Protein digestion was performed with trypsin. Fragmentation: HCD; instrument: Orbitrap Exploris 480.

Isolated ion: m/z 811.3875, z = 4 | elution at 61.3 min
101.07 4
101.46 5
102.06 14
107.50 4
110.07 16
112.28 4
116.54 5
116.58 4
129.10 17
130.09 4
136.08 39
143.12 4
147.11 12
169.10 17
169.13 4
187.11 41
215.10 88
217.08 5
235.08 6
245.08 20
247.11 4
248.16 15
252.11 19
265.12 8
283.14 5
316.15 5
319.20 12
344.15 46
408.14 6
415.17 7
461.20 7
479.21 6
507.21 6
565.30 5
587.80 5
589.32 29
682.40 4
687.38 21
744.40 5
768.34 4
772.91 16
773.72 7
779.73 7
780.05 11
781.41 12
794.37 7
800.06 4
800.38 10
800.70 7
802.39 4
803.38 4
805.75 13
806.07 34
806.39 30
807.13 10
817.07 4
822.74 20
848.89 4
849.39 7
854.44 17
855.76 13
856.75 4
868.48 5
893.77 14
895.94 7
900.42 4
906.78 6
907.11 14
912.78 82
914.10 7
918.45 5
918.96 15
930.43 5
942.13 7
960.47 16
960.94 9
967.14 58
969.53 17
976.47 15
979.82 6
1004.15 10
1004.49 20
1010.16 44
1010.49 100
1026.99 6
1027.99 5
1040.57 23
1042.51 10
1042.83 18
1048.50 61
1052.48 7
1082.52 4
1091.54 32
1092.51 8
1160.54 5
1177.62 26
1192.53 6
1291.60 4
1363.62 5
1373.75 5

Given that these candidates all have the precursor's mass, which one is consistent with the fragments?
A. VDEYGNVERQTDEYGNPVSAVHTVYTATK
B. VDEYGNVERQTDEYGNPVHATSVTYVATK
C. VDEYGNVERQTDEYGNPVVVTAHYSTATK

VDEYGNVERQTDEYGNPVHATSVTYVATK, choice B. Matched b and y ions per candidate: 26 for A, 28 for B and 26 for C.

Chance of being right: 99%
Peak labels: 101.07 [immonium Q], 102.06 [immonium E], 110.07 [immonium H], 129.10 [y1-H2O+], 130.09 [y1-NH3+], 136.08 [immonium Y], 147.11 [y1+], 187.11 [a2+], 215.10 [b2+], 217.08 [int. TD], 245.08 [int. DE], 247.11 [int. TY-H2O], 248.16 [y2+], 265.12 [int. TY], 316.15 [a3+], 319.20 [y3+], 344.15 [b3+], 408.14 [int. DEY], 479.21 [a4+], 507.21 [b4+], 589.32 [y11++], 687.38 [y13++], 744.40 [y14++], 768.34 [b13++], 772.91 [y15++], 807.13 [parent-NH3++++], 822.74 [y22+++], 854.44 [y16++], 855.76 [y23+++], 868.48 [y8+], 893.77 [y24+++], 912.78 [y25+++], 918.96 [y17++], 967.14 [y26+++], 969.53 [y9+], 976.47 [y18++], 1010.16 [y27+++], 1010.49 [y27+++ M+1], 1026.99 [y19++], 1040.57 [y10+], 1048.50 [y28+++], 1082.52 [y20-NH3++], 1177.62 [y11+], 1291.60 [b11+], 1373.75 [y13+]